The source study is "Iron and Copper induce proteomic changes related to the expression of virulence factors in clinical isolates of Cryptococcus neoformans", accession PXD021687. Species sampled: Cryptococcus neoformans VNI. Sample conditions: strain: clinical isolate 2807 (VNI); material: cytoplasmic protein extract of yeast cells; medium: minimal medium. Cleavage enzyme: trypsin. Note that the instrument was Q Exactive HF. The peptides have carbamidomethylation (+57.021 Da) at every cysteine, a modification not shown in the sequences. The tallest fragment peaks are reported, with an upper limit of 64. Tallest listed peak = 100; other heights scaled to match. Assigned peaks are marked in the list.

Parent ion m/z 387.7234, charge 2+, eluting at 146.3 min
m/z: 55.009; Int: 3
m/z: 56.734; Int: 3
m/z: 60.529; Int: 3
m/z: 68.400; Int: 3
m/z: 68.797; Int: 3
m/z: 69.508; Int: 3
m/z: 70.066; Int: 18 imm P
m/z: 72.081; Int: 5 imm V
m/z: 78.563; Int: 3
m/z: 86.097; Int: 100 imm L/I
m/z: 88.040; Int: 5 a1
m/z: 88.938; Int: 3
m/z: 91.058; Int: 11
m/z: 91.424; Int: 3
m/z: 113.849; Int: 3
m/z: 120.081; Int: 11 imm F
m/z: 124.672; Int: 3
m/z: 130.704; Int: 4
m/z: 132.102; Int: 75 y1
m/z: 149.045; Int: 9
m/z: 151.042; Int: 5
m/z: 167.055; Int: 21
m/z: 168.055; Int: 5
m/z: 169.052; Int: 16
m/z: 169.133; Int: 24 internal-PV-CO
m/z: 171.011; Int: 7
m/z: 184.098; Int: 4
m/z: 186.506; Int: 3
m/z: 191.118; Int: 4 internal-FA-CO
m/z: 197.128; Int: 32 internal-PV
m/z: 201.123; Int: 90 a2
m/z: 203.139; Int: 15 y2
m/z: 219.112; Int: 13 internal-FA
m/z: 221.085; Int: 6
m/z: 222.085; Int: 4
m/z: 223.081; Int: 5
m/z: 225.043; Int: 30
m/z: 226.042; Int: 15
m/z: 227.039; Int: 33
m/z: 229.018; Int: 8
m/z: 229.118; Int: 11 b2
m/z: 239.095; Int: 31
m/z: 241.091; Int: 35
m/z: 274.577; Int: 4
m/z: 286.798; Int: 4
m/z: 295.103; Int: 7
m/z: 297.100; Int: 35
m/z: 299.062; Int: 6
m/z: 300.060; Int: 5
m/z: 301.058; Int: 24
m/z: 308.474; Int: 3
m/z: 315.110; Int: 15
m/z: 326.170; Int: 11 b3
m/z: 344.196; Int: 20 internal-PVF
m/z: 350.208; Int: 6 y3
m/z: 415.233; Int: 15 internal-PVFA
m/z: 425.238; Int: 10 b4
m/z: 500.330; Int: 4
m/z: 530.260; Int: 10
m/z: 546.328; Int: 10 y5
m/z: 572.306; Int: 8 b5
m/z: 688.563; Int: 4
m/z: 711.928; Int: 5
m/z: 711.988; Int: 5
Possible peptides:
  DLPVFAL	good, 90%
Modified residues: none | Monoisotopic mass: 773.4323 Da | Explained intensity: 54% | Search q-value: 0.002 | Protein: 5-methyltetrahydropteroyltriglutamate--homocysteine S-methyltransferase (CNAG_01890, J9VXF1) | Position in protein: 260-266 | Taxon: Cryptococcus neoformans | Observed mass: 773.432 Da | Residues whose order the peaks leave open: D1-L2